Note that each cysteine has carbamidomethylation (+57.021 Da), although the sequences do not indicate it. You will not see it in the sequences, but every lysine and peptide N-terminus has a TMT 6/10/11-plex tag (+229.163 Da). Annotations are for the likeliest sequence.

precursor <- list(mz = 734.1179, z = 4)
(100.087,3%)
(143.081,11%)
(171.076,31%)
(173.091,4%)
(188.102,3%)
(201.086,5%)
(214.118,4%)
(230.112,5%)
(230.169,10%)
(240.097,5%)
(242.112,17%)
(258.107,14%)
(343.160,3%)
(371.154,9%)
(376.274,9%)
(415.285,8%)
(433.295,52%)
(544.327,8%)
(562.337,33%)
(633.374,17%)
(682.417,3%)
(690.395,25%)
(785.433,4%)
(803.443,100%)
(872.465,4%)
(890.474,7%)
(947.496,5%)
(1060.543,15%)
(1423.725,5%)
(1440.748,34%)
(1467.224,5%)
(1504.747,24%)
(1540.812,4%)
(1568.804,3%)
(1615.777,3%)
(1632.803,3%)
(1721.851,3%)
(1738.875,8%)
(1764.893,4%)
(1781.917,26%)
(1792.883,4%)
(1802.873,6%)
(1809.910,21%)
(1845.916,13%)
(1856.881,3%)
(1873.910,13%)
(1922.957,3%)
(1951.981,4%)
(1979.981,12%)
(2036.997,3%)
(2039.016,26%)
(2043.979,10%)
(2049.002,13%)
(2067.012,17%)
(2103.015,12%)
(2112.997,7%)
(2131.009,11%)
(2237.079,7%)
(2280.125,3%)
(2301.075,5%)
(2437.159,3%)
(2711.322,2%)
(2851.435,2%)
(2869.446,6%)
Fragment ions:
376.27: y1
433.30: y2
562.34: y3
633.37: y4
690.40: y5
803.44: y6
890.47: y7
947.50: y8
1060.54: y9
1504.75: b12
1632.80: b14
1802.87: b16
1873.91: b17
2043.98: b19
2131.01: b20
2301.08: b22
415.29: y2-H2O
544.33: y3-H2O
785.43: y6-H2O
872.47: y7-H2O
682.42: b5-CH4SO
1440.75: b12-CH4SO
1568.80: b14-CH4SO
1615.78: b14-NH3
1738.88: b16-CH4SO
1809.91: b17-CH4SO
1856.88: b17-NH3
1922.96: b18-CH4SO
1979.98: b19-CH4SO
2067.01: b20-CH4SO
2113.00: b20-H2O
2237.08: b22-CH4SO
2437.16: b24-CH4SO
1845.92: a17
2103.02: a20
1467.22: precursor^2
143.08: int. P[Oxidation]G-CO
171.08: int. P[Oxidation]G
173.09: int. SP[Oxidation]-CO
201.09: int. SP[Oxidation]
240.10: int. P[Oxidation]GS-H2O
242.11: int. GAP[Oxidation]
258.11: int. P[Oxidation]GS
371.15: int. P[Oxidation]GSP[Oxidation]
230.17: tag ion
Top hit: GM[Oxidation]VGRP[Oxidation]GRP[Oxidation]GFDGAP[Oxidation]GAP[Oxidation]GSP[Oxidation]GAEGK - unlikely
Precursor neutral mass: 2932.442 Da

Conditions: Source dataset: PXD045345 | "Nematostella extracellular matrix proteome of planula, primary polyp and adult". Sample origin: Nematostella vectensis. Sample details: material: decellularized mesoglea (extracellular matrix). Digestion: trypsin. Run on Q Exactive.